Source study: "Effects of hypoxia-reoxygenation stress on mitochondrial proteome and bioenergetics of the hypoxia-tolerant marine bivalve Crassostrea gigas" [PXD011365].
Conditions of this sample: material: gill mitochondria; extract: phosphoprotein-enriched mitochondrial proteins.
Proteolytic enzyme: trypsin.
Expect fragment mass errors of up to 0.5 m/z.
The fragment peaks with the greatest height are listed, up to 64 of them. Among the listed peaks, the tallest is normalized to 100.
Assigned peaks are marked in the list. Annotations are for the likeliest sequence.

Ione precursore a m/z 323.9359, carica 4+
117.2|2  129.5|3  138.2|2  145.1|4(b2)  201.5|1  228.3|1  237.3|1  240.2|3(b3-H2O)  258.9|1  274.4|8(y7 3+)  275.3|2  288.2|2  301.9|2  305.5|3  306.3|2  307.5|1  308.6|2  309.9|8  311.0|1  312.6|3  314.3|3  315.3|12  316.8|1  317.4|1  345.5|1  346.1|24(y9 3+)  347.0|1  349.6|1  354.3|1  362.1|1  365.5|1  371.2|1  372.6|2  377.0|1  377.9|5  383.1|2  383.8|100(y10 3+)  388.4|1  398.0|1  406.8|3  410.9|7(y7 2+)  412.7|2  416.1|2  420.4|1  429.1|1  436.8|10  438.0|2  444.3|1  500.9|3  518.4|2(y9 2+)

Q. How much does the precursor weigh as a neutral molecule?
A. Evaluating 4 × (m/z − 1.00728) gives 1291.714 Da.

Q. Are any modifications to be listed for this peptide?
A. No, nothing to report.

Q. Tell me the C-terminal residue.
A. Residue: lysine (K).

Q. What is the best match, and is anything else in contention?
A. GSLSKPLGYDKK - confident

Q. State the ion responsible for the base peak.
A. m/z 383.8 is y10 3+: the last 10 residues (LSKPLGYDKK), charge 3+.

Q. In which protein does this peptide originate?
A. 28S ribosomal protein S22, mitochondrial (A0A8W8MUT8), residues 301 to 312; it is shared, with other genes numbering 2.